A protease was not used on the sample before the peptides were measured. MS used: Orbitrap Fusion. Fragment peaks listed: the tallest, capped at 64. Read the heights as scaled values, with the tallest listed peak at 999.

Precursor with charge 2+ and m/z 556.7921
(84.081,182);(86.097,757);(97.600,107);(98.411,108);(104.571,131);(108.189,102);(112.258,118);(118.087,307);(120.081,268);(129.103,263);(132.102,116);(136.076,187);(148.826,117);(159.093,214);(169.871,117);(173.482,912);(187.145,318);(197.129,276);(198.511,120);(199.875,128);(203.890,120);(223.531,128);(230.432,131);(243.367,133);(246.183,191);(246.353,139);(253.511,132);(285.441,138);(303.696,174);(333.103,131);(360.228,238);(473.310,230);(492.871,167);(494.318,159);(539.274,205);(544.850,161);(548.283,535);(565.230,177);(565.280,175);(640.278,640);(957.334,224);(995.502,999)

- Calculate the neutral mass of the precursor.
  Computed: 1111.570 Da. Method: (m/z − 1.00728) × 2.

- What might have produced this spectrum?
  [-17.0265]-QLDNWLNKV - high, 90%

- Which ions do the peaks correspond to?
  118.09 = y1, 246.18 = y2, 360.23 = y3, 473.31 = y4, 640.28 = b5, 995.50 = b8, 197.13 = a2, 548.28 = prec-NH3²⁺, 84.08 = K-NH3 immonium, 86.10 = L/I immonium, 159.09 = W immonium

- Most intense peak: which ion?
  The m/z 995.502 peak is b8, meaning the first 8 residues (QLDNWLNK), charge 1+.

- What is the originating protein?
  AF4/FMR2 family member 4 (AFF4, Q9UHB7), residues 473 to 481.

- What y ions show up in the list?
  y1, y2, y3 and y4.